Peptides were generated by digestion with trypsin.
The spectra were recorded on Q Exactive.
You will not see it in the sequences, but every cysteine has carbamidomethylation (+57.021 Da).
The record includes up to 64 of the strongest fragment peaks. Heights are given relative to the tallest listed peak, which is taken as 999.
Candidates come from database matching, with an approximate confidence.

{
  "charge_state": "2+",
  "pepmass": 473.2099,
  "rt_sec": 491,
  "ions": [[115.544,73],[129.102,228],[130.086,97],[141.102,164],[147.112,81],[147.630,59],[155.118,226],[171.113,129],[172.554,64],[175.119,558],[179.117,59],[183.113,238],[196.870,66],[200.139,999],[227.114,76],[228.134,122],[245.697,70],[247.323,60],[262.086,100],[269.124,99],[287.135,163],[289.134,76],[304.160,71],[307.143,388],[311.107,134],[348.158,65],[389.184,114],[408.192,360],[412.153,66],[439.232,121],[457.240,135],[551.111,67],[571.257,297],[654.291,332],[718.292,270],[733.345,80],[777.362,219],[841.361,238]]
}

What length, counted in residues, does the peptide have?
7 residues in total.

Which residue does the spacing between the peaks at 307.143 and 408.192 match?
Gap 101.049: threonine (T), residue mass 101.048.

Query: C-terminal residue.
The residue is lysine (K).

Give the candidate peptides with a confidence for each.
NIM[Oxidation]YTCK
Match confidence: 99%
Could also be: none in contention

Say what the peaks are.
y1-H2O+ (129.102) | y1-NH3+ (130.086) | y1+ (147.112) | a2+ (200.139) | b2+ (228.134) | y2-H2O+ (289.134) | y2+ (307.143) | y3+ (408.192) | internal-M[Oxidation]YT (412.153) | y4+ (571.257) | y5-CH4SO+ (654.291) | y5+ (718.292)

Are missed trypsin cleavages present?
There are none.

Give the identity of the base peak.
Assignment for m/z 200.139: a2+, i.e. the first 2 residues (NI), charge 1+, minus CO.